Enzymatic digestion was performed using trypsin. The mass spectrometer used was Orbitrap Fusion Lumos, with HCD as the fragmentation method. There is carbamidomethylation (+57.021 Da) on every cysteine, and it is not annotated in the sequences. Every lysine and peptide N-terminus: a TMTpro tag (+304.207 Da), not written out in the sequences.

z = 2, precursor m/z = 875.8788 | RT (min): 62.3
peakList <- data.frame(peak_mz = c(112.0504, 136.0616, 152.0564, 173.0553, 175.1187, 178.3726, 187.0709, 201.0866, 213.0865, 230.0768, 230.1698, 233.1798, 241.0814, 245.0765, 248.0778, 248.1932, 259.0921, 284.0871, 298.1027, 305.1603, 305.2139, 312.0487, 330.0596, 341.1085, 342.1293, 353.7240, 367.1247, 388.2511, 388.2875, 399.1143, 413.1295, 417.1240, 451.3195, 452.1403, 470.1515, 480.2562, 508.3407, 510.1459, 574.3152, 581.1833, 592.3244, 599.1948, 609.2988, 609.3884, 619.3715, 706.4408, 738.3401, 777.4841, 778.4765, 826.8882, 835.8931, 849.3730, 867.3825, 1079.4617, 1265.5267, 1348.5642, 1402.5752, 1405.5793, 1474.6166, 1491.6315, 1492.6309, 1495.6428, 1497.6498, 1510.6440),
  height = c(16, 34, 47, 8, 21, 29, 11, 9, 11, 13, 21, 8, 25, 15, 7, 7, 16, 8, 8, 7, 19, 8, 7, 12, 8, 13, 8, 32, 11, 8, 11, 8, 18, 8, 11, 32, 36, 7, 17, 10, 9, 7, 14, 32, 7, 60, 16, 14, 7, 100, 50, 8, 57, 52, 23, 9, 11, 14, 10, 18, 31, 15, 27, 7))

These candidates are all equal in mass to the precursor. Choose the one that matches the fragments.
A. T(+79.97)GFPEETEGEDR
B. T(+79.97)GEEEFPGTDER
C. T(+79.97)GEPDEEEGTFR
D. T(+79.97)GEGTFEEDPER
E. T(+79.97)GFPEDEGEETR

C, T(+79.97)GEPDEEEGTFR. Compare the matched b and y ions: 2 for A, 3 for B, 7 for C, 3 for D and 2 for E.

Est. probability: 99%
Fragment matches: 826.8882 prec-H3PO4^2, 867.3825 y7, 1079.4617 y9, 480.2562 y4, 1265.5267 y11, 175.1187 y1, 305.2139 intact tag, 574.3152 b3-H3PO4, 738.3401 y6, 609.2988 y5, 849.3730 y7-H2O, 342.1293 internal EPD, 305.1603 y2-NH3